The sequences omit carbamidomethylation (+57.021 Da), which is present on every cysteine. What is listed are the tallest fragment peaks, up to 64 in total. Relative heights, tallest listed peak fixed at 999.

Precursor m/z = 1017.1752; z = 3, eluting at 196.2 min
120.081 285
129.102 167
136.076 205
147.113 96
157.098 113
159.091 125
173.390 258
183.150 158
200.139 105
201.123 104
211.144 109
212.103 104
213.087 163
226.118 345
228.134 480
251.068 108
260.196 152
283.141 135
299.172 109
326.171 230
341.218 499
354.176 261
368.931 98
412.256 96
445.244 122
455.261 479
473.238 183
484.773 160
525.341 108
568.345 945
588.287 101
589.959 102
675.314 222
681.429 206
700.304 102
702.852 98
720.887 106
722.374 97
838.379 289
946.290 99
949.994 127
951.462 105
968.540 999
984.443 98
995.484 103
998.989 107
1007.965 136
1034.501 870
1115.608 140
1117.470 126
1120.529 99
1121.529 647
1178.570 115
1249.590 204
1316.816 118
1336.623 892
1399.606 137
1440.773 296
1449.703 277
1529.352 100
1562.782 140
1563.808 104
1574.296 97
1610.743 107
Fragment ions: F immonium (120.081), y1-H2O (129.102), y1 (147.113), y2 (260.196), y9²⁺ (484.773), y13²⁺ (720.887), y9 (968.540), y10 (1115.608), b12 (1117.470), b15 (1399.606), y13 (1440.773)
Peptide candidates: {"TSSGGSFVASDVPNAPIPDLFPPGQITDLK, carrying a sodium ion in place of a proton (+21.982 Da) at an undetermined site": "about even, 40%", "something unlisted": "about even, 60%"}

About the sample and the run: Experimental condition: organism: human gut microbiota; material: fecal microbes (stool). The peptides come from proteins digested with trypsin. The fragmentation method was HCD, and the measurements were made on Orbitrap Fusion.